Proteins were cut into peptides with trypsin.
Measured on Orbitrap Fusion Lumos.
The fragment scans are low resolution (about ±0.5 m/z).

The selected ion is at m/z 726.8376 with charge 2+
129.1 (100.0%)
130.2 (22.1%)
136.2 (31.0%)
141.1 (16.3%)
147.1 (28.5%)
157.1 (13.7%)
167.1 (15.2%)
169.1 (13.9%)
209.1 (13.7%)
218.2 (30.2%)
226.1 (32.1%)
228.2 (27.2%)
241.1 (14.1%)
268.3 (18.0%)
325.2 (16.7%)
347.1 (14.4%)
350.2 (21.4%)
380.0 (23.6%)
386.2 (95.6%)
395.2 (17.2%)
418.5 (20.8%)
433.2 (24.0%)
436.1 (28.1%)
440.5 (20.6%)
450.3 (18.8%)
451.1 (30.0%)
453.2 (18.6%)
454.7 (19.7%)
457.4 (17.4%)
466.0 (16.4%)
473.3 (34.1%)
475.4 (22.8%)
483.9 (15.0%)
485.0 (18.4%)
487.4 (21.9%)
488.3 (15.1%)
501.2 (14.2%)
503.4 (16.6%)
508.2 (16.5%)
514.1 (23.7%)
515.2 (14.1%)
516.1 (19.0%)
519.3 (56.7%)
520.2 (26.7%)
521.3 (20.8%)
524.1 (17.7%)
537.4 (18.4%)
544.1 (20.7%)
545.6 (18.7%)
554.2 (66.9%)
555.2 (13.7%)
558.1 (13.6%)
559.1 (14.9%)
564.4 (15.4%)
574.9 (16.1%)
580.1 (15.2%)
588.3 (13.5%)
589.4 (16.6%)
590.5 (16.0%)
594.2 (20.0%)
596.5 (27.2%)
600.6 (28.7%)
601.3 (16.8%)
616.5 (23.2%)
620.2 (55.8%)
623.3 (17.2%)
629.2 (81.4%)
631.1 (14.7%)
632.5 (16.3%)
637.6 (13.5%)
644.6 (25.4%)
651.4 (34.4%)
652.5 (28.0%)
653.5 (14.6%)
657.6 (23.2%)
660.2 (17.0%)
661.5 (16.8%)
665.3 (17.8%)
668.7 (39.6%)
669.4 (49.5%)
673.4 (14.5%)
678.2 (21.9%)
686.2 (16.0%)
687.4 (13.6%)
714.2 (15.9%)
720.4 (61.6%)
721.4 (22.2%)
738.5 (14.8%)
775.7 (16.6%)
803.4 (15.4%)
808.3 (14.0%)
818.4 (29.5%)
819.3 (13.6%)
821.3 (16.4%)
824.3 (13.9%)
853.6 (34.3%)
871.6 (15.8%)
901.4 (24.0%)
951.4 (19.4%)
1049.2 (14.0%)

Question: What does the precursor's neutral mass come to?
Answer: The expression (m/z − 1.00728) × 2 evaluates to 1451.661 Da.

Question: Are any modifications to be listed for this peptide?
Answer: Yes, the peptide carries phosphorylation on T5 and phosphorylation on S7.

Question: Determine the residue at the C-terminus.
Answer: Lysine, written K.

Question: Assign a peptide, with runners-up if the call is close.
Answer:
#1 EPVKT[+79.9663]PS[+79.9663]PAPAAK: 0.99

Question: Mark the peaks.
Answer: 129.1 y1-H2O, 147.1 y1, 209.1 b2-H2O, 218.2 y2, 386.2 y4, 457.4 y5, 537.4 b5-H3PO4 or y6-NH3, 554.2 y6, 555.2 y6 isotope, 564.4 y10 2+, 623.3 y7-H3PO4, 720.4 y8-H3PO4, 818.4 y8, 819.3 y8 isotope, 901.4 y9-H3PO4

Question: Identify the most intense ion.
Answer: Identity of m/z 129.1: y1-H2O - the last residue (K), charge 1+ after loss of water.